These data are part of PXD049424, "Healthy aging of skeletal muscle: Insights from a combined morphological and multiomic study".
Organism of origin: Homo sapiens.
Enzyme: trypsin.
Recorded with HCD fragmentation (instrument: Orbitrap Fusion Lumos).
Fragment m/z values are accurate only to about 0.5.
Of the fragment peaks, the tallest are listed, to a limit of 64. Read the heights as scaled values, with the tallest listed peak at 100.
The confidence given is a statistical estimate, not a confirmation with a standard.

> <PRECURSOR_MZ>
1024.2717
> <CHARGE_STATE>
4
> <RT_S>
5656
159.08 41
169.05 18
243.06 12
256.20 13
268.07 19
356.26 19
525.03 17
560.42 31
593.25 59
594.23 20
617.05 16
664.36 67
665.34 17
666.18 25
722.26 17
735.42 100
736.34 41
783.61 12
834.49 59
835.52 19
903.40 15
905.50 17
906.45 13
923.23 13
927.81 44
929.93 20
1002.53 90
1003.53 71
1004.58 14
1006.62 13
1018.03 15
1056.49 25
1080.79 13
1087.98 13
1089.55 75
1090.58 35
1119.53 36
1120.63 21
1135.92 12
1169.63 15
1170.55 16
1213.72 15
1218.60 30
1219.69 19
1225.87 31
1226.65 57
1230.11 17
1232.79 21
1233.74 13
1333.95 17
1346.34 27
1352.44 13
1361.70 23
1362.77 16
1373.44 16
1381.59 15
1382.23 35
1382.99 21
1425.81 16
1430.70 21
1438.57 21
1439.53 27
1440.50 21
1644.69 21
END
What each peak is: 593.25 (y5); 664.36 (y6); 735.42 (y7); 834.49 (y8); 905.50 (y9); 1002.53 (y10); 1089.55 (y11); 1218.60 (y12); 1018.03 (y20^2+); 1225.87 (y24^2+); 1056.49 (b8); 1169.63 (b9); 1382.23 (b25^2+); 1438.57 (b26^2+); 1425.81 (y28-H2O^2+); 159.08 (Imm-W); 594.23 (y5 iso1); 665.34 (y6 iso1); 736.34 (y7 iso1); 835.52 (y8 iso1); 1003.53 (y10 iso1); 1090.58 (y11 iso1); 1219.69 (y12 iso1)
Sequences that fit:
  LPEEWSQWLGGSSWPGYVR[+0.9840]PLPPAAIESPAVAAPAYSR (prob. 0.20)
  LPEEWSQWLGGSSWPGYVRPLPPAAIESPAVAAPAYSR selected as M+1 (prob. 0.15)
  something else (prob. 0.65)
Observed mass: 4093.058 Da